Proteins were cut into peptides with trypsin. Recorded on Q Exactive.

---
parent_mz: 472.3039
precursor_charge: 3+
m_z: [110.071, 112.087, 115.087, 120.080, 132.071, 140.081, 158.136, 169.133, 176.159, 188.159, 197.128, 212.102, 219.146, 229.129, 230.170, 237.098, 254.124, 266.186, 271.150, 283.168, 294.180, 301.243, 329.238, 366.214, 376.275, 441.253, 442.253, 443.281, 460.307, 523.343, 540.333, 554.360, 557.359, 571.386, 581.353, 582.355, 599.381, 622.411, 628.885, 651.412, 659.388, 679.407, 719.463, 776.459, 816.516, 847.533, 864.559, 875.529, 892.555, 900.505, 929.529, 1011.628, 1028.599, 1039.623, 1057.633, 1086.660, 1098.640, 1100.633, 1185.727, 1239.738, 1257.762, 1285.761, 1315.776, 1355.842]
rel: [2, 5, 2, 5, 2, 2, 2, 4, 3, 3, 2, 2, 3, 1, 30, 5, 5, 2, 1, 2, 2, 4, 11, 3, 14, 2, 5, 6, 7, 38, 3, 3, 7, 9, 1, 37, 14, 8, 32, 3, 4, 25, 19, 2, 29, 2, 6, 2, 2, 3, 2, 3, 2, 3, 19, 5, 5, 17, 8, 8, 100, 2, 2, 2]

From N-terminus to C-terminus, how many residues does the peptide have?
Length: 8 residues.

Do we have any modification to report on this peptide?
Yes, it has a TMT 6/10/11-plex tag on the N-terminus and a TMT 6/10/11-plex tag on K8.

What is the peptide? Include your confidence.
[+229.1629]-VNRPPVFK[+229.1629], 99%

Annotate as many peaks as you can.
y2 523.343, b3-NH3 582.355, whole tag 230.170, y5 816.516, b4-NH3 679.407, y4 719.463, y1 376.275, b3 599.381, b1 329.238, a3 571.386, y3 622.411, a6 864.559, b2 443.281, imm. R-NH3 112.087, imm. F 120.080, y7 1086.660, int. PV-CO 169.133, a1 301.243, b7 1039.623, a7 1011.628, b6-NH3 875.529, int. PV 197.128, b6 892.555, int. PPV 294.180, b5-NH3 776.459, int. NR 271.150

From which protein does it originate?
Cadherin 1 (A0A4Y6A8A5), residues 684 to 691; it is shared, with other genes numbering 1.

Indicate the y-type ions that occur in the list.
y1, y2, y3, y4, y5 and y7.